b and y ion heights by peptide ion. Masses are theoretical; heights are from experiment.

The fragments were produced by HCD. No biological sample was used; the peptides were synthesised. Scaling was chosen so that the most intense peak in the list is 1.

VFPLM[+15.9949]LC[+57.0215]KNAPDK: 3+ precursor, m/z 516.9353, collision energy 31
651.83 | 1.000 y(11)^2; 546.76 | 0.180 y(9)^2; 359.19 | 0.170 y(3); 247.14 | 0.150 b(2); 603.30 | 0.140 y(10)^2; 945.48 | 0.110 y(8); 725.37 | 0.080 y(12)^2; 1092.52 | 0.070 y(9); 147.11 | 0.060 y(1); 832.40 | 0.060 y(7)
430.23 | 0.050 y(4); 544.27 | 0.050 y(5); 672.37 | 0.040 y(6); 604.32 | 0.030 b(5); 262.14 | 0.020 y(2); 473.24 | 0.020 y(8)^2; 701.85 | 0.020 b(12)^2

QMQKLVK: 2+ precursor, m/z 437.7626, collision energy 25
147.11 | 1.000 y(1); 615.42 | 0.420 y(5); 246.18 | 0.410 y(2); 728.41 | 0.290 b(6); 487.36 | 0.250 y(4); 359.27 | 0.240 y(3); 746.46 | 0.190 y(6); 260.11 | 0.120 b(2); 629.34 | 0.100 b(5); 373.73 | 0.050 y(6)^2

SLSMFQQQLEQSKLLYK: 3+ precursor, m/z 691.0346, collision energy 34
201.12 | 1.000 b(2); 310.18 | 0.640 y(2); 147.11 | 0.610 y(1); 288.16 | 0.450 b(3); 1008.57 | 0.350 y(8); 423.26 | 0.280 y(3); 826.95 | 0.260 y(13)^2; 879.53 | 0.240 y(7); 1121.66 | 0.240 y(9); 1249.72 | 0.240 y(10)
935.99 | 0.230 y(15)^2; 536.34 | 0.220 y(4); 751.47 | 0.210 y(6); 1377.77 | 0.150 y(11); 753.42 | 0.120 y(12)^2; 664.44 | 0.110 y(5); 689.39 | 0.090 y(11)^2; 419.20 | 0.070 b(4); 694.32 | 0.060 b(6); 892.47 | 0.060 y(14)^2
561.33 | 0.050 y(9)^2

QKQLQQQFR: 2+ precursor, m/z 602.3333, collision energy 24
947.51 | 1.000 y(7); 819.45 | 0.600 y(6); 706.36 | 0.480 y(5); 578.30 | 0.390 y(4); 538.30 | 0.280 y(8)^2; 385.22 | 0.200 b(3); 175.12 | 0.150 y(1); 450.25 | 0.150 y(3); 257.16 | 0.070 b(2)

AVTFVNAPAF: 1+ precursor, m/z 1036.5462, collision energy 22
703.38 | 1.000 b(7); 334.18 | 0.270 y(3); 518.30 | 0.140 b(5); 519.26 | 0.140 y(5); 632.34 | 0.120 b(6); 405.21 | 0.110 y(4); 419.23 | 0.100 b(4); 618.32 | 0.050 y(6); 871.47 | 0.050 b(9); 765.39 | 0.030 y(7)
272.16 | 0.020 b(3); 800.43 | 0.020 b(8); 866.44 | 0.020 y(8)

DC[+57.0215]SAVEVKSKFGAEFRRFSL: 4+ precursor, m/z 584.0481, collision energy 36
686.71 | 1.000 y(18)^3; 722.89 | 0.792 y(12)^2; 786.94 | 0.667 y(13)^2; 634.02 | 0.542 y(16)^3; 657.70 | 0.458 y(17)^3; 836.47 | 0.458 y(14)^2; 900.99 | 0.458 y(15)^2; 276.06 | 0.333 b(2); 413.24 | 0.333 y(6)^2; 132.10 | 0.292 y(1)
557.98 | 0.292 y(14)^3; 615.32 | 0.292 y(10)^2; 679.37 | 0.208 y(11)^2; 601.00 | 0.167 y(15)^3; 541.79 | 0.125 y(9)^2; 950.53 | 0.125 y(16)^2; 524.96 | 0.083 y(13)^3; 219.13 | 0.042 y(2); 453.25 | 0.042 y(11)^3; 482.26 | 0.042 y(12)^3
825.47 | 0.042 y(6)

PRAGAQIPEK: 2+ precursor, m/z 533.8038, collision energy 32
373.21 | 1.000 y(3); 694.40 | 0.960 b(7); 581.32 | 0.380 b(6); 147.11 | 0.230 y(1); 920.49 | 0.190 b(9); 291.16 | 0.100 b(6)^2; 276.16 | 0.080 y(2); 254.16 | 0.050 b(2); 347.70 | 0.050 b(7)^2; 486.29 | 0.050 y(4)
396.23 | 0.040 b(8)^2; 813.45 | 0.040 y(8); 453.26 | 0.020 b(5); 460.75 | 0.020 b(9)^2; 325.20 | 0.010 b(3); 742.41 | 0.010 y(7)